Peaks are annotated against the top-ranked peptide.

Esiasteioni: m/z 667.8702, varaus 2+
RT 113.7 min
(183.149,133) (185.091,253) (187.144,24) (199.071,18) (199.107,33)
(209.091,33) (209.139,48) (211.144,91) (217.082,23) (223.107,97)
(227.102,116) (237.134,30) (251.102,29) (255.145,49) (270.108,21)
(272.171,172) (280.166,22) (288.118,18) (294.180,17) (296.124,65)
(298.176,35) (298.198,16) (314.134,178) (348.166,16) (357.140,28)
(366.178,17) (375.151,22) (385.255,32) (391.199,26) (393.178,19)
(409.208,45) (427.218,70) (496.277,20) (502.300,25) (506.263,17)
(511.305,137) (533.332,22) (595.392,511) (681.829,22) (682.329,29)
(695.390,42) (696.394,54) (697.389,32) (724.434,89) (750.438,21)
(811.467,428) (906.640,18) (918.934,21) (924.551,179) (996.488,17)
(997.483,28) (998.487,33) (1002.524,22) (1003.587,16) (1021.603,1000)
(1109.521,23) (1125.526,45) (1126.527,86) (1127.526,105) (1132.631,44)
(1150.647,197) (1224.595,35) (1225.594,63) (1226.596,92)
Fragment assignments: internal PL-28 (183.149) | b2 (185.091) | internal SE-18 (199.071) | internal PE-28 (199.107) | internal PE-18 (209.091) | internal PL (211.144) | internal SE (217.082) | internal PE (227.102) | y2-17 (255.145) | y2 (272.171) | internal PLS-18 (280.166) | b3-18 (296.124) | internal PLS (298.176) | b3 (314.134) | y3 (385.255) | b4-18 (393.178) | internal EPLS (427.218) | y9-18^2 (502.300) | b5-18 (506.263) | y9^2 (511.305) | y5 (595.392) | y6 (724.434) | y7 (811.467) | y8 (924.551) | y9-18 (1003.587) | y9 (1021.603) | y10-18 (1132.631) | y10 (1150.647)
Proposed sequence: SPEPLSEPLIPR
Est. probability: 99%
PTMs: none; Share of listed intensity explained: 76%; Backbone bonds with an ion: 8 of 11; Order not shown by the fragments: S1-P2, P8-L9, P11-R12

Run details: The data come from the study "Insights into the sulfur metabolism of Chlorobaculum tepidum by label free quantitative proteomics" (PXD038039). Taxonomy: Chlorobaculum tepidum TLS. Sample conditions: material: whole cell lysate; time: 20 hours post incubation. Digestion was done with trypsin. Fragmentation: HCD.